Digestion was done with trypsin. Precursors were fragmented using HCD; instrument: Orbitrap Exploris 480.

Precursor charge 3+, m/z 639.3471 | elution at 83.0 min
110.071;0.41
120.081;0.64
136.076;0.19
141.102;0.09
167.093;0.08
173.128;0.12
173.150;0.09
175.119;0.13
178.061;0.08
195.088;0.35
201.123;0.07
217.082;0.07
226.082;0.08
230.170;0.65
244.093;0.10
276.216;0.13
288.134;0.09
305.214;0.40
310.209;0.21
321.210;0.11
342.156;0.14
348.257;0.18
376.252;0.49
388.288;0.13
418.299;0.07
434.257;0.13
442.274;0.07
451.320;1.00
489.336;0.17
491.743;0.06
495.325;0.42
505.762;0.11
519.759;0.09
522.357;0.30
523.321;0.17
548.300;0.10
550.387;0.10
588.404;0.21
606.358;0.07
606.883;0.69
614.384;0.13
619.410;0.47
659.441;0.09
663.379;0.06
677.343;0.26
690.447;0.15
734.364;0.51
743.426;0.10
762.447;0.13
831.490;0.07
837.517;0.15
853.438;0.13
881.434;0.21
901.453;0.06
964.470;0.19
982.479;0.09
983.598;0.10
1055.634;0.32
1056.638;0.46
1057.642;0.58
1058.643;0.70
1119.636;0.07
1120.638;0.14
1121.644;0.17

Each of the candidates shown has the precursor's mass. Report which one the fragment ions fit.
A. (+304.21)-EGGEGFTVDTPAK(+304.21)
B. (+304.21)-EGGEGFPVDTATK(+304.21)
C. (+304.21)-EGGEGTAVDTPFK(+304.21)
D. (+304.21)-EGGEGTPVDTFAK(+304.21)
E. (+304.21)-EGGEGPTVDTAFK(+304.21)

Best fit: A

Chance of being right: 99%
Ion assignments: 120.081: imm(F), 226.082: internal GGE-H2O, 244.093: internal GGE, 305.214: tag ion, 310.209: y3++, 434.257: b1, 451.320: y1, 522.357: y2, 548.300: b3, 619.410: y3, 677.343: b4, 734.364: b5, 853.438: a6, 881.434: b6, 964.470: b7-H2O, 982.479: b7